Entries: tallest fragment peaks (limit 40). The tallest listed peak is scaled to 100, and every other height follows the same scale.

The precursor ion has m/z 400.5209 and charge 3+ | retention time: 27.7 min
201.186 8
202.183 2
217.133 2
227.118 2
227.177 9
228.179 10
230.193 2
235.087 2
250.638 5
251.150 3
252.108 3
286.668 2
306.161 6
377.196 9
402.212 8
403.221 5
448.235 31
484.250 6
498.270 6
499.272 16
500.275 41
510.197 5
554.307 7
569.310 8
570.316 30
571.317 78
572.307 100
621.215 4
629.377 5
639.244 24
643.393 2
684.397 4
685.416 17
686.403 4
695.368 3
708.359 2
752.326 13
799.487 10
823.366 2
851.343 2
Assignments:
y2 +MR	306.161
y3 +A	377.196
y4 +A	448.235
b2 +NH	252.108
b4 +EE	510.197
b5 +E	639.244
b6 +I	752.326
b7 +A	823.366
b2-17	235.087
b5-18	621.215
Candidate peptides:
  NHEEEIAAMR [0.99]
Mods: none | Elemental formula: C48H78N16O18S | Theoretical neutral mass: 1198.5401 Da | Intensity explained: 20% | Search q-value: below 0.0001

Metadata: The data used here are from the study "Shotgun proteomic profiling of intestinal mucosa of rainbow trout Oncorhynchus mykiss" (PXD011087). The sample was sourced from Oncorhynchus mykiss. Conditions of this sample: material: posterior intestinal mucosa; treatment: Yersinia ruckeri biotype 1 (CSF007-82) bath exposure; time: 3 days post exposure; extract: FASP tryptic digest. The proteins were cleaved with trypsin. Spectrometer: TripleTOF 5600.